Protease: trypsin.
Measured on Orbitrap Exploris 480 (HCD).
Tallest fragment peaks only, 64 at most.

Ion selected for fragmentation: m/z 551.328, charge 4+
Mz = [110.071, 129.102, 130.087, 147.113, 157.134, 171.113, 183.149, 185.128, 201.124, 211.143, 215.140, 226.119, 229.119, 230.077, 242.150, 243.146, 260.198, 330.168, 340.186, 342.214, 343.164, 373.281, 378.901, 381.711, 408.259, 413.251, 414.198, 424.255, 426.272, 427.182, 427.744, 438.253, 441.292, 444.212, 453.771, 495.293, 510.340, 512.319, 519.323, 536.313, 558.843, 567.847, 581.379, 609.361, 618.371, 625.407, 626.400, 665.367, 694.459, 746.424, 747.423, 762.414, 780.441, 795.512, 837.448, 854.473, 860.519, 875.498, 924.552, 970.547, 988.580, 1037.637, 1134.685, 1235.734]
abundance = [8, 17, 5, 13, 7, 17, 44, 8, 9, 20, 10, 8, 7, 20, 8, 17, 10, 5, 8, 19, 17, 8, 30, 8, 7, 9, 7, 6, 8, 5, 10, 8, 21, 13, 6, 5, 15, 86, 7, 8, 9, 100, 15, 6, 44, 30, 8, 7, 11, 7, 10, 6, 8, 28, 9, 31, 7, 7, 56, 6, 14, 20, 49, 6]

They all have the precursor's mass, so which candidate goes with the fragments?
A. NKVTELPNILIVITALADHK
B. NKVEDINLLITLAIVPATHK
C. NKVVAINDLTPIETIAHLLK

C fits best. Count the b and y ions that match: 5 for A, 4 for B and 21 for C.

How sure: 99%
Peak annotations:
| m/z | ion |
|---|---|
| 567.847 | y10++ |
| 512.319 | b5 |
| 924.552 | y8 |
| 1134.685 | y10 |
| 183.149 | internal PI-CO |
| 618.371 | y11++ |
| 854.473 | b8 |
| 378.901 | y10+++ |
| 625.407 | b6 |
| 795.512 | y7 |
| 1037.637 | y9 |
| 230.077 | internal ND |
| 211.143 | internal PI |
| 342.214 | b3 |
| 343.164 | internal IND |
| 243.146 | b2 |
| 171.113 | internal VA |
| 129.102 | y1-H2O |
| 581.379 | y5 |
| 510.340 | y4 |
| 147.113 | y1 |
| 444.212 | internal NDLT |
| 694.459 | y6 |
| 427.744 | b8++ |
| 260.198 | y2 |
| 215.140 | internal LT |
| 558.843 | y10-H2O++ |
| 201.124 | internal DL-CO |
| 837.448 | b8-NH3 |
| 340.186 | internal PIE |
| 373.281 | y3 |
| 185.128 | internal AI |
| 780.441 | y14-H2O++ |
| 226.119 | b2-NH3 |
| 110.071 | imm. H |
| 414.198 | internal AIND |
| 519.323 | y9++ |
| 157.134 | internal AI-CO |
| 229.119 | internal DL |
| 609.361 | y11-H2O++ |
| 453.771 | y8-H2O++ |
| 1235.734 | y11 |
| 424.255 | b4-NH3 |
| 330.168 | internal DLT |
| 495.293 | b5-NH3 |
| 130.087 | y1-NH3 |